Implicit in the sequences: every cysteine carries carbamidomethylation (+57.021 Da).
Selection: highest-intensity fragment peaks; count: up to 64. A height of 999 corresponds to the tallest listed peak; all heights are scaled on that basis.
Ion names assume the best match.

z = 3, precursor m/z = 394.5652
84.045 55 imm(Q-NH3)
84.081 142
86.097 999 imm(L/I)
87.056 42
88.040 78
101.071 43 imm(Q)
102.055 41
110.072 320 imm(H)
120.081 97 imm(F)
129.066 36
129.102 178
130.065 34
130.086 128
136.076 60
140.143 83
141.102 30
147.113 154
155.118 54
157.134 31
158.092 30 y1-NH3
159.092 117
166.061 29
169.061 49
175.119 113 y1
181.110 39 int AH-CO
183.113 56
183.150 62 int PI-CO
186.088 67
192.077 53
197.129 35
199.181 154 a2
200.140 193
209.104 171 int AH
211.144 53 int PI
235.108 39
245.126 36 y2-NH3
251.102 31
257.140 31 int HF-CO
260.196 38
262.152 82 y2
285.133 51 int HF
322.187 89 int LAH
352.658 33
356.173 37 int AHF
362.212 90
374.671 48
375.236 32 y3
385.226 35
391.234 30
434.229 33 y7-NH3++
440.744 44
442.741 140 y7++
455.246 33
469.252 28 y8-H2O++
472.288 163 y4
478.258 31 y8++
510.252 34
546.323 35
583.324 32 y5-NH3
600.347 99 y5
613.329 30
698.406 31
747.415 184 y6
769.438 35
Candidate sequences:
  ILAHFQPISR | 99%
Mods: none; Theoretical neutral mass: 1180.6717 Da; Error: +1.8 ppm; Organism: Caenorhabditis elegans; Observed mass: 1180.674 Da

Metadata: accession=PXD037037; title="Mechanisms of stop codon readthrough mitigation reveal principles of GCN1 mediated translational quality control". Organisms in this study: Caenorhabditis elegans and Homo sapiens. For digestion, trypsin was used. The fragmentation method was HCD, and the measurements were made on Q Exactive HF.